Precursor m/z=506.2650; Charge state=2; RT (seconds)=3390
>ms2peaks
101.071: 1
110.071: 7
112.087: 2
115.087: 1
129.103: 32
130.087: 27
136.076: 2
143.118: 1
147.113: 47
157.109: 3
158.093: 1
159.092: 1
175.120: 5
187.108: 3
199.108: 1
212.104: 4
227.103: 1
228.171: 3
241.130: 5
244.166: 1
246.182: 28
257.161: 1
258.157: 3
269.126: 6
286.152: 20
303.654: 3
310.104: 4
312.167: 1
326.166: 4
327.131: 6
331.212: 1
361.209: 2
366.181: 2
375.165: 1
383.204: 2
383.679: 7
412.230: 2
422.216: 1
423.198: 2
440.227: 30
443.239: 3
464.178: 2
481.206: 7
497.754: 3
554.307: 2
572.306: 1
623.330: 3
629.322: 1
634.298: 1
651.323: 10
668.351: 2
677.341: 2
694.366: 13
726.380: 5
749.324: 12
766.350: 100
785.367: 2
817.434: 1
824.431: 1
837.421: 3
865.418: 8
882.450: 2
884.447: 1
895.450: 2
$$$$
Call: REPGPNDVK (firm)
Chemical formula: C42H70N14O15 | Monoisotopic mass: 1010.5145 Da | Error: +0.9 ppm | Backbone bonds with an ion: 6 of 8 | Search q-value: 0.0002 | Precursor neutral mass: 1010.515 Da | Order taken from the database: R1-E2, P5-N6
Ion assignments:
147.11 → y1+ +K
246.18 → y2+ +V
361.21 → y3+ +D
572.31 → y5+ +PN
629.32 → y6+ +G
726.38 → y7+ +P
286.15 → b2+ +RE
383.20 → b3+ +P
440.23 → b4+ +G
651.32 → b6+ +PN
326.17 → b6++
766.35 → b7+ +D
383.68 → b7++
865.42 → b8+ +V
129.10 → y1-H2O+
130.09 → y1-NH3+
228.17 → y2-H2O+
269.13 → b2-NH3+
366.18 → b3-NH3+
422.22 → b4-H2O+
423.20 → b4-NH3+
212.10 → b4-NH3++
634.30 → b6-NH3+
749.32 → b7-NH3+
375.17 → b7-NH3++
258.16 → a2+
412.23 → a4+
623.33 → a6+
837.42 → a8+
497.75 → precursor-NH3++
199.11 → int(EP-CO)
227.10 → int(EP)
327.13 → int(PND)
481.21 → int(PGPND)
112.09 → Imm-R-NH3

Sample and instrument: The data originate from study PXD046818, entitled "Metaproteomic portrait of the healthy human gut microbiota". The protein sample was treated with trypsin for digestion. Fragmentation by HCD; spectra measured on orbitrap.